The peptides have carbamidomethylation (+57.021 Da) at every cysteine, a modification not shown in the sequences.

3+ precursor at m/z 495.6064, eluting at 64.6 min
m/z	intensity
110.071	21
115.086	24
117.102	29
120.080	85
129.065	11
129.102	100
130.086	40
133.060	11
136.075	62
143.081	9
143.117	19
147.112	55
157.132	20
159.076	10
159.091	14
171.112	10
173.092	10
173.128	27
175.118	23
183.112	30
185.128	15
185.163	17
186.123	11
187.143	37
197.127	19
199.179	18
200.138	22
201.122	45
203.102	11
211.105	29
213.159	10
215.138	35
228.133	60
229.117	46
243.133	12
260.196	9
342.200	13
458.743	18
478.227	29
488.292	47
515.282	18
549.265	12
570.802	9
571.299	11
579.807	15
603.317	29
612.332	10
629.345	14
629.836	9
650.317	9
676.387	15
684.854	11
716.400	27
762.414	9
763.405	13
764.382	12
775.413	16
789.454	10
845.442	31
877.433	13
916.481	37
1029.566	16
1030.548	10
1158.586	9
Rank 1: VQVELAEIDQRGK, probability 0.99
Modifications: none
Molecular formula: C63H109N19O22
Calculated mass: 1483.7995 Da
Bond coverage: 9 of 12
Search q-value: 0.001
Observed mass: 1483.797 Da
Ions assigned:
129.102  y_1-H2O
130.086  y_1-NH3
147.112  y_1
186.123  y_2-H2O
200.138  a_2
211.105  b_2-NH3
228.133  b_2
342.200  int(VEL)
458.743  y_8 2+
488.292  y_4
515.282  y_9 2+
570.802  y_10-H2O 2+
571.299  y_10-NH3 2+
579.807  y_10 2+
603.317  y_5
629.345  y_11 2+
684.854  y_12-NH3 2+
716.400  y_6
845.442  y_7
916.481  y_8
1029.566  y_9

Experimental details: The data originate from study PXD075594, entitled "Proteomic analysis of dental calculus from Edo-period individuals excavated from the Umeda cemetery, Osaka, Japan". Calculus (<10 mg) decalcified with EDTA (Tryps-IN protocol); EDTA supernatant and washed pellet fractions digested with trypsin and Lys-C, C18 StageTip cleanup; LC-MS/MS on Orbitrap Q Exactive Plus. The sample: organism: Homo sapiens; material: dental calculus (archaeological). The peptides result from digestion with trypsin. Instrument: Q Exactive Plus, HCD.